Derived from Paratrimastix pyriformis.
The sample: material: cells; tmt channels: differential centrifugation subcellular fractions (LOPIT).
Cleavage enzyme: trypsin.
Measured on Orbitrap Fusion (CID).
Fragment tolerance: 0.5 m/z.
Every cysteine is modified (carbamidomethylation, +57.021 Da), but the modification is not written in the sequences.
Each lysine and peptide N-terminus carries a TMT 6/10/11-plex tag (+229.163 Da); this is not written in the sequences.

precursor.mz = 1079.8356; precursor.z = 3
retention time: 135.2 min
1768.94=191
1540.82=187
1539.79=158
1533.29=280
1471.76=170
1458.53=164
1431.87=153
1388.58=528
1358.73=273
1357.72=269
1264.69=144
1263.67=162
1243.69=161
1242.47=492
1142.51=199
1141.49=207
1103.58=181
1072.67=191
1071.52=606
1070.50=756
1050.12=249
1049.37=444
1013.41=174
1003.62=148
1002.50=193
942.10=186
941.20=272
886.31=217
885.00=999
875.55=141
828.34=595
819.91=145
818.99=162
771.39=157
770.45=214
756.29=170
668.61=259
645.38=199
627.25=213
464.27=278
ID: QTSVDNQTCYLDILDTAGQEEYSAMR (prob. 99%)
Chemical formula: C132[13C]4H214N35[15N]O51S2
Intensity explained: 59%
Cleavages seen: 13 of 25
Measured neutral mass: 3236.485 Da
Stretches of unproven order: Q1-V4, D5-Q7, Y10-L11, D12-L14, Q19-E20, S23-R26
Peaks accounted for: y4 = 464.27; y5 +Y = 627.25; y6 +E = 756.29; y8 +QE = 1013.41; y9 +G = 1070.50; y10 +A = 1141.49; y11 +T = 1242.47; y12 +D = 1357.72; b4 = 645.38; b7 +DNQ = 1002.50; b8 +T = 1103.58; b9 +C = 1263.67; b11 +YL = 1539.79; b11 2+ = 770.45; b14 2+ +DIL = 941.20; b16 2+ +DT = 1049.37; b13-H2O 2+ = 875.55; b12 2+ or b20 3+ = 828.34; b7 isotope = 1003.62; y9 isotope = 1071.52; b9 isotope = 1264.69; y12 isotope = 1358.73; b11 isotope = 1540.82